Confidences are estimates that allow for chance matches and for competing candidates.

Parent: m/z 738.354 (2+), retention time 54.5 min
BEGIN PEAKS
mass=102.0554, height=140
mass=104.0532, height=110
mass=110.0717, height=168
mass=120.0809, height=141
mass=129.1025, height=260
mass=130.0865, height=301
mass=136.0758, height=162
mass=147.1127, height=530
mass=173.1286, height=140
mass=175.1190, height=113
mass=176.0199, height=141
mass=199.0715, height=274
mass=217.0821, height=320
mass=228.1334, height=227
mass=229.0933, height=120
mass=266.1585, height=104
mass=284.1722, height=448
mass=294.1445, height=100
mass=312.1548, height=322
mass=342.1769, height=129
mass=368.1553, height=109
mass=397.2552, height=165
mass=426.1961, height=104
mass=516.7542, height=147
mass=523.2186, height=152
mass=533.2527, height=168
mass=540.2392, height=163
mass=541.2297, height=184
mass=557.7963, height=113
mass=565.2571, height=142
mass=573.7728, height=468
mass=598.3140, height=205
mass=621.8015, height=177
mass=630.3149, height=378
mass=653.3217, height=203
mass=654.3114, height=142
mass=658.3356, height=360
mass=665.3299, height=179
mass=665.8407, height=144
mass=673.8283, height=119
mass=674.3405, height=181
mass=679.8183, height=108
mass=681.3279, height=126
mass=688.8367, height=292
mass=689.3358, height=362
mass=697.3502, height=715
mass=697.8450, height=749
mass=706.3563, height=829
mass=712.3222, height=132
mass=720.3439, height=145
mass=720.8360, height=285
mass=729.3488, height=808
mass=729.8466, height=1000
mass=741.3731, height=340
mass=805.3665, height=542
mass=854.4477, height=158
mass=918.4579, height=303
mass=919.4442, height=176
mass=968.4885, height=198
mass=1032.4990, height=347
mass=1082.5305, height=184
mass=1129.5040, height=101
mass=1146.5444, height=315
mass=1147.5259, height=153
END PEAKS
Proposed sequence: ESLNNLM(+15.99)NM(+15.99)LHK
Est. probability: 99%
PTMs: oxidation on M7 and oxidation on M9
Molecular formula: C60H102N18O21S2
Intensity explained: 66%
Bond coverage: 10 of 11
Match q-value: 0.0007
Organism: Pristionchus pacificus
Measured neutral mass: 1474.693 Da
Peaks accounted for:
mz,ion
729.85,precursor-NH3²⁺
706.36,precursor-CH4SO²⁺
729.35,precursor-H2O²⁺
805.37,y(6)
147.11,y(1)
573.77,y(9)²⁺
284.17,y(2)
630.31,y(10)²⁺
658.34,y(5)
1032.50,y(8)
741.37,y(6)-CH4SO
312.15,b(3)-H2O
217.08,b(2)
1146.54,y(9)
918.46,y(7)
130.09,y(1)-NH3
199.07,b(2)-H2O
129.10,y(1)-H2O
228.13,internal LN
598.31,y(10)-CH4SO²⁺
653.32,b(6)-H2O
541.23,b(5)-NH3
621.80,y(10)-NH3²⁺
110.07,immonium H
397.26,y(3)
540.24,b(5)-H2O
516.75,y(8)²⁺
565.26,y(9)-NH3²⁺
654.31,b(6)-NH3
102.06,a(1)
342.18,internal LNN
229.09,internal NN
673.83,y(11)²⁺
104.05,immonium M
426.20,b(4)-H2O
1129.50,y(9)-NH3

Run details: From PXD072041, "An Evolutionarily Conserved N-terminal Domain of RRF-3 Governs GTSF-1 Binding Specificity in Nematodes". Species listed for the study: Caenorhabditis briggsae and Pristionchus pacificus. The enzyme used for digestion was trypsin. For these measurements the instrument was Q Exactive Plus and fragmentation was done by HCD.